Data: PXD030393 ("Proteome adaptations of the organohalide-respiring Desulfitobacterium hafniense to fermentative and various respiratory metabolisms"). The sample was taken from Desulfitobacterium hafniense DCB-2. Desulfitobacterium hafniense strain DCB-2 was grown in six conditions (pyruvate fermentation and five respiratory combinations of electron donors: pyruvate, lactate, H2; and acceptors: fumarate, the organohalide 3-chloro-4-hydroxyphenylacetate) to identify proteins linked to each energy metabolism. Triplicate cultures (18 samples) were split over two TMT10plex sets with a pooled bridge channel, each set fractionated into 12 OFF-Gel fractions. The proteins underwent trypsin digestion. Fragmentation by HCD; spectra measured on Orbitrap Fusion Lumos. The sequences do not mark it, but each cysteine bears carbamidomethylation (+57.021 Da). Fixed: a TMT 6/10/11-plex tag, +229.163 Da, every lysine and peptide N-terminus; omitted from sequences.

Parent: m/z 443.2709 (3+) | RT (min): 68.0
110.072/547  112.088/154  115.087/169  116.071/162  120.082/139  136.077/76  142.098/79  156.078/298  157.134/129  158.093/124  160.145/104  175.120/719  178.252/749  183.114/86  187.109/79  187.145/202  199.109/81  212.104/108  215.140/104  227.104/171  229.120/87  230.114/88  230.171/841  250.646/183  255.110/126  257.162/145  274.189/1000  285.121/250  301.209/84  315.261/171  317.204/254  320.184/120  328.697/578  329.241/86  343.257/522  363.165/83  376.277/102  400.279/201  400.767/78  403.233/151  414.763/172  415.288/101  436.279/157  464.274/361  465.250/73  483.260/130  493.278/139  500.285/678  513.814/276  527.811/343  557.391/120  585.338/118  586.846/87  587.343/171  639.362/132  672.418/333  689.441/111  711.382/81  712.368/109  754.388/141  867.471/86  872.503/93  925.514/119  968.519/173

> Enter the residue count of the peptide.
The peptide has 9 residues.

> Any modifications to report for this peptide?
Affirmative: deamidation on N4.

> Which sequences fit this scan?
ITIN[Deamidated]RPEVR
Confidence: 99%

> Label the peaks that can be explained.
112.088 = R-NH3 immonium | 158.093 = y1-NH3 | 175.120 = y1 | 187.145 = int(TI-CO) | 199.109 = int(PE-CO) | 215.140 = int(TI) | 227.104 = int(PE) | 229.120 = int(IN[Deamidated]) | 230.171 = whole tag | 250.646 = y4(2+) | 257.162 = y2-NH3 | 274.189 = y2 | 315.261 = a1 | 320.184 = y5-NH3(2+) | 328.697 = y5(2+) | 343.257 = b1 | 403.233 = y3 | 414.763 = b5(2+) | 483.260 = y4-NH3 | 493.278 = y8(2+) | 500.285 = y4 | 527.811 = b7(2+) | 557.391 = b3 | 639.362 = y5-NH3 | 672.418 = b4 | 754.388 = y6-NH3 | 867.471 = y7-NH3 | 968.519 = y8-NH3

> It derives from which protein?
1,4-dihydroxy-2-naphthoyl-CoA synthase (menB, B8FTZ0), residues 26 to 34.